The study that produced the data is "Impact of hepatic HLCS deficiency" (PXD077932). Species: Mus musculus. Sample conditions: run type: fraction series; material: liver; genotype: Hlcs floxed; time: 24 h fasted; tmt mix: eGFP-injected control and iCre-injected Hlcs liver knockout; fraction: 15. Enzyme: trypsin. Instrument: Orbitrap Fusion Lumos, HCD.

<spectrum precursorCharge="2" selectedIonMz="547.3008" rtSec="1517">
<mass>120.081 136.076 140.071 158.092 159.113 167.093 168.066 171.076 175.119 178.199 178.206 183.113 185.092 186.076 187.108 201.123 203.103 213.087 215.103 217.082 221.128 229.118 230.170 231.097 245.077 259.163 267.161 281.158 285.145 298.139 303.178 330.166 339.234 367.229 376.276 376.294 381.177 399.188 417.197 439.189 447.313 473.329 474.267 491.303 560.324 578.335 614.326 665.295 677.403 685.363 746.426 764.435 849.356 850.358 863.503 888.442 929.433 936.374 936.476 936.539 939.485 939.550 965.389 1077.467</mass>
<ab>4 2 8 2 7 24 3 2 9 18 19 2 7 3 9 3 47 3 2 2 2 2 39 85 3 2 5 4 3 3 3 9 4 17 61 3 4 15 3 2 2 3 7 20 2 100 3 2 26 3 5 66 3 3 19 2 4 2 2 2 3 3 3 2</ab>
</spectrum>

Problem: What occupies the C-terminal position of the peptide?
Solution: Lysine, i.e. K.

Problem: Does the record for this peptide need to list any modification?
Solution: Yes, the peptide has a TMT 6/10/11-plex tag on K8.

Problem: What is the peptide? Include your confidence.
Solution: TEVSVSDK[TMT6plex]
Estimated confidence: very high, 99%

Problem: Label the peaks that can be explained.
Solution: 578.335 is y3 | 231.097 is b2 | 764.435 is y5 | 376.276 is y1 | 203.103 is a2 | 230.170 is tag ion | 677.403 is y4 | 491.303 is y2 | 863.503 is y6 | 399.188 is b4-H2O | 187.108 is internal VS | 330.166 is b3 | 159.113 is internal VS-CO | 746.426 is y5-H2O | 201.123 is internal EV-CO | 417.197 is b4 | 213.087 is b2-H2O | 560.324 is y3-H2O | 229.118 is internal EV

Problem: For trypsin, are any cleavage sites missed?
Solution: No missed cleavages.

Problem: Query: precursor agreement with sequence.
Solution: Using the theoretical m/z of 547.3006, one obtains an error of +0.4 ppm.